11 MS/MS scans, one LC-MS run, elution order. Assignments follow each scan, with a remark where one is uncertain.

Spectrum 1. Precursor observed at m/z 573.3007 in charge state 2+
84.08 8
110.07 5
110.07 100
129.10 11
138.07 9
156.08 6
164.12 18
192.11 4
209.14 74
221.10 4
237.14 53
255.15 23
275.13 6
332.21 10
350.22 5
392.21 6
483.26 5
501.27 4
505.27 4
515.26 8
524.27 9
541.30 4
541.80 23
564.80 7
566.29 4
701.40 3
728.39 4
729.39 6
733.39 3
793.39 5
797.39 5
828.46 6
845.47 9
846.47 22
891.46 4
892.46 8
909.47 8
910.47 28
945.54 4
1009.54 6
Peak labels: 255.15 = y2 | 392.21 = y3 | 909.47 = y7 | 237.14 = b2 | 350.22 = b3 | 891.46 = b7 | 845.47 = y7-64 | 332.21 = b3-18 | 209.14 = a2 | 541.30 = p-64(2+) | 275.13 = internal HH | 84.08 = imm(K-17) | 110.07 = imm(H)
Putative IDs:
1. HVIEKM[+15.9949]HHV (0.99)
Error: +5.0 ppm | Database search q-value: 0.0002 | Stretches of unproven order: H1-V2, E4-M6, H8-V9

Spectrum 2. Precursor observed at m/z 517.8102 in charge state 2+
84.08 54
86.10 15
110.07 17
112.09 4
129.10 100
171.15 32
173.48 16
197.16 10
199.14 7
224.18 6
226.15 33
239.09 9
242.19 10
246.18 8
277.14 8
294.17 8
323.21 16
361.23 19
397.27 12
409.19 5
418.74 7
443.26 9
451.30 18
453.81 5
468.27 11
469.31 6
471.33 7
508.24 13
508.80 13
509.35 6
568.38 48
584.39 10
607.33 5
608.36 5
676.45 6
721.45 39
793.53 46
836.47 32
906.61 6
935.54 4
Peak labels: 584.39 = y5 | 721.45 = y6 | 361.23 = y6(2+) | 836.47 = y7 | 418.74 = y7(2+) | 935.54 = y8 | 468.27 = y8(2+) | 199.14 = b2 | 607.33 = b5 | 443.26 = b8-18(2+) | 171.15 = a2 | 508.80 = p-18(2+) | 409.19 = internal DHR | 84.08 = imm(K-17) | 86.10 = imm(L/I) | 110.07 = imm(H) | 112.09 = imm(R-17)
Putative IDs:
1. VVDHRPKAL (0.99)
Error: +2.5 ppm | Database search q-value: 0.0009 | Stretches of unproven order: P6-L9
Probable co-eluting peptide: KLPKPPKKV/2 at m/z 517.86, with 242.19 = b2 | 246.18 = y2 | 471.33 = y4 | 568.38 = y5 | 793.53 = y7 | 906.61 = y8

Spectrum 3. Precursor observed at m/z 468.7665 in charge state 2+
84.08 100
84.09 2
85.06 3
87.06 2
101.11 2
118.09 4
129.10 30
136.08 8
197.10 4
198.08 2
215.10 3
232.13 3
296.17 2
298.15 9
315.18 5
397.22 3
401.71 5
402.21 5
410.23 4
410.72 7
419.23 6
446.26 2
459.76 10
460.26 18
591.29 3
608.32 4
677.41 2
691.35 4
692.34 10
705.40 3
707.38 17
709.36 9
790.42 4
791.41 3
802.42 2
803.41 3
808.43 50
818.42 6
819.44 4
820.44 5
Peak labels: 118.09 = y1 | 232.13 = y2 | 707.38 = y6 | 808.43 = y7 | 705.40 = b6 | 410.23 = b7(2+) | 215.10 = y2-17 | 790.42 = y7-18 | 802.42 = b7-17 | 401.71 = b7-17(2+) | 101.11 = a1 | 677.41 = a6 | 459.76 = p-18(2+) | 460.26 = p-17(2+) | 315.18 = internal TGR | 84.08 = imm(K-17) | 87.06 = imm(N) | 136.08 = imm(Y)
Putative IDs:
1. KTGRVYNV (0.98)
Error: -0.4 ppm | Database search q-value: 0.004 | Stretches of unproven order: G3-Y6

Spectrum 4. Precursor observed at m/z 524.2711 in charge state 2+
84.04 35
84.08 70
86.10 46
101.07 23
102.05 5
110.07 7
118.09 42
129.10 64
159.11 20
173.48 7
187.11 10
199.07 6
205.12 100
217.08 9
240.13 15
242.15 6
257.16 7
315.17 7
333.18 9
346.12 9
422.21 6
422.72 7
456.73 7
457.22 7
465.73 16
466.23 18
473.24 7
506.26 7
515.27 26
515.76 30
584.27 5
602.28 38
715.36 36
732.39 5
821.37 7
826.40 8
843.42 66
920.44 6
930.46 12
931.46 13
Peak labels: 118.09 = y1 | 205.12 = y2 | 333.18 = y3 | 257.16 = b2 | 473.24 = b4 | 602.28 = b5 | 715.36 = b6 | 843.42 = b7 | 422.21 = b7(2+) | 930.46 = b8 | 465.73 = b8(2+) | 187.11 = y2-18 | 315.17 = y3-18 | 240.13 = b2-17 | 584.27 = b5-18 | 826.40 = b7-17 | 456.73 = b8-18(2+) | 515.27 = p-18(2+) | 199.07 = internal SE-18 | 217.08 = internal SE | 242.15 = internal LQ | 346.12 = internal SEE | 84.04 = imm(E-18) | 84.08 = imm(K-17) | 86.10 = imm(L/I) | 101.07 = imm(Q) | 102.05 = imm(E) | 457.22 = b8-18(2+) 13C | 466.23 = b8(2+) 13C | 515.76 = p-18(2+) 13C | 931.46 = b8 13C
Putative IDs:
1. KQSEELQSV (0.99)
Error: +3.1 ppm | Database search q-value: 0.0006 | Stretches of unproven order: K1-Q2, S3-E4

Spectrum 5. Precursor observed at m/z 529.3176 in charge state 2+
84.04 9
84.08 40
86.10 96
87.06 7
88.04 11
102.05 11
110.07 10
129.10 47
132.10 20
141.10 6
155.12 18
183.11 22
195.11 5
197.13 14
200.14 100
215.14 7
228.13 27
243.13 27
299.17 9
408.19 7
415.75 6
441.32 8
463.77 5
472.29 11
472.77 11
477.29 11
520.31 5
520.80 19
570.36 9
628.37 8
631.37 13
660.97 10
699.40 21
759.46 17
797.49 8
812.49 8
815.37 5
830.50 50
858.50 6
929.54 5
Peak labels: 132.10 = y1 | 631.37 = y5 | 759.46 = y6 | 830.50 = y7 | 415.75 = y7(2+) | 472.29 = y8(2+) | 228.13 = b2 | 299.17 = b3 | 797.49 = b7 | 463.77 = b8(2+) | 243.13 = y2-18 | 812.49 = y7-18 | 87.06 = a1 | 200.14 = a2 | 520.31 = p-18(2+) | 520.80 = p-17(2+) | 441.32 = internal LAKK | 84.04 = imm(E-18) | 84.08 = imm(K-17) | 86.10 = imm(L/I) | 102.05 = imm(E)
Putative IDs:
1. NLAKKLEEI (0.99)
Error: +2.6 ppm | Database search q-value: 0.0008 | Stretches of unproven order: K5-E7

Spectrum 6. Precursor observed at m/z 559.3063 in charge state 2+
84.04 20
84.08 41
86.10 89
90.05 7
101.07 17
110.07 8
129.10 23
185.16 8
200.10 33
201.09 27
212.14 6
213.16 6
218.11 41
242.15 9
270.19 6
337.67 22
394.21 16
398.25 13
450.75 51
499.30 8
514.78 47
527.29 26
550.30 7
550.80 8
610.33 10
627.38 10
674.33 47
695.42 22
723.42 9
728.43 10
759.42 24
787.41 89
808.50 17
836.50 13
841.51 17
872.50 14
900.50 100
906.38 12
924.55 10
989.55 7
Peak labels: 90.05 = y1 | 218.11 = y2 | 270.19 = b2 | 398.25 = b3 | 527.29 = b4 | 674.33 = b5 | 337.67 = b5(2+) | 787.41 = b6 | 394.21 = b6(2+) | 900.50 = b7 | 450.75 = b7(2+) | 514.78 = b8(2+) | 200.10 = y2-18 | 201.09 = y2-17 | 610.33 = b5-64 | 723.42 = b6-64 | 836.50 = b7-64 | 499.30 = a4 | 759.42 = a6 | 872.50 = a7 | 550.30 = p-18(2+) | 242.15 = internal IQ | 84.04 = imm(E-18) | 86.10 = imm(L/I) | 101.07 = imm(Q)
Putative IDs:
1. RIQEM[+15.9949]LLQA (0.99)
Error: +1.7 ppm | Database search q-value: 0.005 | Stretches of unproven order: R1-I2

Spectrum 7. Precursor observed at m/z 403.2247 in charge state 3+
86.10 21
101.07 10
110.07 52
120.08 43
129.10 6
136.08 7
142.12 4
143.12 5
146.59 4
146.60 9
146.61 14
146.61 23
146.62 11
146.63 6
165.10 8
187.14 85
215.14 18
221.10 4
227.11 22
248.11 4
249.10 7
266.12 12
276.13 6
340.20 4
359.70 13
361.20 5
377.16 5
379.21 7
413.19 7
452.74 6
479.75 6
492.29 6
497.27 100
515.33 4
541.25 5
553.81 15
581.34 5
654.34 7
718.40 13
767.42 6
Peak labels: 227.11 = y2 | 340.20 = y3 | 581.34 = y5 | 718.40 = y6 | 359.70 = y6(2+) | 497.27 = y8(2+) | 553.81 = y9(2+) | 215.14 = b2 | 187.14 = a2 | 266.12 = internal QH | 276.13 = internal FQ | 379.21 = internal HQI | 413.19 = internal FQH | 492.29 = internal HQII | 541.25 = internal FQHQ | 86.10 = imm(L/I) | 101.07 = imm(Q) | 110.07 = imm(H) | 120.08 = imm(F)
Putative IDs:
1. TLFQHQIIHA (0.99)
Error: +1.1 ppm | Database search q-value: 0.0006 | Stretches of unproven order: F3-Q4, Q6-I7, H9-A10

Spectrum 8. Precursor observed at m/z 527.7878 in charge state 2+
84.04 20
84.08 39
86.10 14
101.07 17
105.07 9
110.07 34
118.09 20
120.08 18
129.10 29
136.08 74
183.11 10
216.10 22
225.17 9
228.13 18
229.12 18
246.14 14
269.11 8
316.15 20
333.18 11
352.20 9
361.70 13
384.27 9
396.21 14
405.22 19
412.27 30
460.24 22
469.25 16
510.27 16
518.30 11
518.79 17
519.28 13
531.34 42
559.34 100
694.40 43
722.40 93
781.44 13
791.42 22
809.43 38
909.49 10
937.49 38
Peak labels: 118.09 = y1 | 246.14 = y2 | 333.18 = y3 | 412.27 = b4 | 559.34 = b5 | 722.40 = b6 | 361.70 = b6(2+) | 809.43 = b7 | 405.22 = b7(2+) | 937.49 = b8 | 469.25 = b8(2+) | 228.13 = y2-18 | 229.12 = y2-17 | 316.15 = y3-17 | 791.42 = b7-18 | 396.21 = b7-18(2+) | 460.24 = b8-18(2+) | 384.27 = a4 | 531.34 = a5 | 694.40 = a6 | 781.44 = a7 | 909.49 = a8 | 519.28 = p-17(2+) | 216.10 = internal SQ | 84.04 = imm(Q-17) | 86.10 = imm(L/I) | 101.07 = imm(Q) | 120.08 = imm(F) | 136.08 = imm(Y)
Putative IDs:
1. RLAAFYSQV (0.99)
Error: +0.3 ppm | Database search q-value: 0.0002 | Stretches of unproven order: R1-A4

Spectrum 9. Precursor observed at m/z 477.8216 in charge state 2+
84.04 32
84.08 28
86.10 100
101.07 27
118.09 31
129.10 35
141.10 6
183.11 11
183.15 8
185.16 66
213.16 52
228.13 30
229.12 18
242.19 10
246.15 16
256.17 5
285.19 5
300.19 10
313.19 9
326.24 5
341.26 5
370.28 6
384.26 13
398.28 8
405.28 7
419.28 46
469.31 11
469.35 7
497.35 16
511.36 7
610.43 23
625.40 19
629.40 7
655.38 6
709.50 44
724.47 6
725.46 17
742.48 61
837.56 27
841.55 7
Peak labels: 118.09 = y1 | 246.15 = y2 | 629.40 = y6 | 742.48 = y7 | 841.55 = y8 | 213.16 = b2 | 326.24 = b3 | 511.36 = b5 | 610.43 = b6 | 709.50 = b7 | 837.56 = b8 | 419.28 = b8(2+) | 228.13 = y2-18 | 229.12 = y2-17 | 725.46 = y7-17 | 185.16 = a2 | 469.31 = p-17(2+) | 242.19 = internal LK | 256.17 = internal GVV | 285.19 = internal KGV | 341.26 = internal VLK | 384.26 = internal KGVV | 398.28 = internal VLKG | 84.04 = imm(Q-17) | 84.08 = imm(K-17) | 86.10 = imm(L/I) | 101.07 = imm(Q)
Putative IDs:
1. IVLKGVVQV (0.99)
Error: +1.4 ppm | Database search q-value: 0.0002 | Stretches of unproven order: K4-G5

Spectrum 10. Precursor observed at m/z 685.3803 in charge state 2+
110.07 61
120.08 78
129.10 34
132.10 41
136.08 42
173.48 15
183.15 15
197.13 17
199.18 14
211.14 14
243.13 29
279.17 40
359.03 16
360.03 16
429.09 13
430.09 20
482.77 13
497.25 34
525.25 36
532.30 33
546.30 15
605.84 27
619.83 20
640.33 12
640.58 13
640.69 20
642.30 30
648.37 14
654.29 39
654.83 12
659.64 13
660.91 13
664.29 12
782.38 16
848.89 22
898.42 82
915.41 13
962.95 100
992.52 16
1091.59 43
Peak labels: 132.10 = y1 | 279.17 = y2 | 525.25 = b4 | 654.29 = b5 | 782.38 = b6 | 992.52 = b8 | 1091.59 = b9 | 546.30 = b9(2+) | 619.83 = b10(2+) | 197.13 = a2 | 497.25 = a4 | 183.15 = internal PL-28 | 211.14 = internal PL | 110.07 = imm(H) | 120.08 = imm(F) | 136.08 = imm(Y)
Putative IDs:
1. [-17.0265]-QLYHEKPLVFL (0.99)
Error: +1.4 ppm | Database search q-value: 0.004 | Stretches of unproven order: Q1-H4, P7-L8

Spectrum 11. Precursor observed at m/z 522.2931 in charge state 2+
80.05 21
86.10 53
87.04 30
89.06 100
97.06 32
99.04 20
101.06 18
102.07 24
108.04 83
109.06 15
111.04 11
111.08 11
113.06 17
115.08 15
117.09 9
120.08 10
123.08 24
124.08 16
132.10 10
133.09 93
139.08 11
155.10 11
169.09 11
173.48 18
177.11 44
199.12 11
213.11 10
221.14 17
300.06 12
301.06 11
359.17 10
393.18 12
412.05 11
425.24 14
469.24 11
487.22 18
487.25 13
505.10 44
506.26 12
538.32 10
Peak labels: 393.18 = y3 | 506.26 = y4 | 425.24 = b4 | 538.32 = b5 | 86.10 = imm(L/I)
Putative IDs:
1. [-17.0265]-QLSLLIM[+15.9949]QV (0.40)
2. DLPVLIDKM (0.05)
More than one peptide fits the precursor and some of the fragments.

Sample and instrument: The material is from Homo sapiens. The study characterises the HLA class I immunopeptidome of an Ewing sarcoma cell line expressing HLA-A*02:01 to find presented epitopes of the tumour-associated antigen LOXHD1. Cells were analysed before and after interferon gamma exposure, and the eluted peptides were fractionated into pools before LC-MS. Digestion enzyme: none used. Fragmentation by HCD; spectra measured on Orbitrap Fusion.